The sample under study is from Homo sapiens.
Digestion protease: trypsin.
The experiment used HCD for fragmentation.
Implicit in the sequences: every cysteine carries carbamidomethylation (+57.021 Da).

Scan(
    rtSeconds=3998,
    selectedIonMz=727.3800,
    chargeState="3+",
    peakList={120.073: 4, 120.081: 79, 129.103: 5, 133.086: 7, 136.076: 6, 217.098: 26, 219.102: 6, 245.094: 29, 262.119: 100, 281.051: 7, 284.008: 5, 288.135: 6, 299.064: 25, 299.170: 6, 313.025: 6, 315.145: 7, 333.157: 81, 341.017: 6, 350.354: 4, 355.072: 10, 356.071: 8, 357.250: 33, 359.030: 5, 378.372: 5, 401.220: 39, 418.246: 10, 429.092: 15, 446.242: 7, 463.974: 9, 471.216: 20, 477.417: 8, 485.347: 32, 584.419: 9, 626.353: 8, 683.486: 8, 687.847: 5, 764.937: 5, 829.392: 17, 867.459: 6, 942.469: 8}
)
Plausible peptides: {"FNAISSEDFDQELVVKPIK picked at isotope +1": "very likely, 90%"}
Modifications: none; Cleavages seen: 7 of 18; Protein: Tectonin beta-propeller repeat-containing protein 2 (TECPR2, O15040); Residues: 444-462; Species: Homo sapiens
Matched peaks: {"y3+": 357.250, "y4+": 485.347, "y5+": 584.419, "y6+": 683.486, "y15++": 867.459, "b2+": 262.119, "b3+": 333.157, "b4+": 446.242, "y1-H2O+": 129.103, "b2-NH3+": 245.094, "b3-H2O+": 315.145, "a4+": 418.246, "int(NAI)": 299.170, "imm(F)": 120.081}